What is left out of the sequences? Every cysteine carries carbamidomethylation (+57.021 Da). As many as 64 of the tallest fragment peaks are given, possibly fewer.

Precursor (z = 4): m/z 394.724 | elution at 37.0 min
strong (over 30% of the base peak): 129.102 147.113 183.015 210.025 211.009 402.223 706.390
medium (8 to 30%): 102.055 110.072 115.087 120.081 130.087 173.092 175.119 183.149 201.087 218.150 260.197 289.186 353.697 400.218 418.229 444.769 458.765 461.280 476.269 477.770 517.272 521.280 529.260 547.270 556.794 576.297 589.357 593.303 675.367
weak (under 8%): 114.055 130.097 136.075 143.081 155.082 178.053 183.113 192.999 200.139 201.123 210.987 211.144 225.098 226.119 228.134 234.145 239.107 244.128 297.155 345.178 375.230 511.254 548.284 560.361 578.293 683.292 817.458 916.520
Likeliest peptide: KPTEHLPILEEAAK
Match confidence: confident, 99%
Calculated mass: 1574.8668 Da; Explained intensity: 40%; Backbone bonds with an ion: 9 of 13; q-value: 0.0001; Neutral mass: 1574.867 Da; Order not fixed by the main ion series: K1-H5
Peak assignments: 102.055 is imm E, 110.072 is imm H, 129.102 is y1-H2O, 130.087 is y1-NH3, 147.113 is y1, 200.139 is y2-H2O, 201.123 is y2-NH3, 218.150 is y2, 289.186 is y3, 297.155 is b5²⁺, 353.697 is b6²⁺, 400.218 is y4-H2O, 402.223 is b7²⁺, 418.229 is y4, 458.765 is b8²⁺, 529.260 is y5-H2O, 547.270 is y5, 578.293 is int(PTEHL), 593.303 is b5, 706.390 is b6, 916.520 is b8

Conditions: Enzyme used for proteolysis: trypsin. MS instrument: Q Exactive | fragmentation: HCD.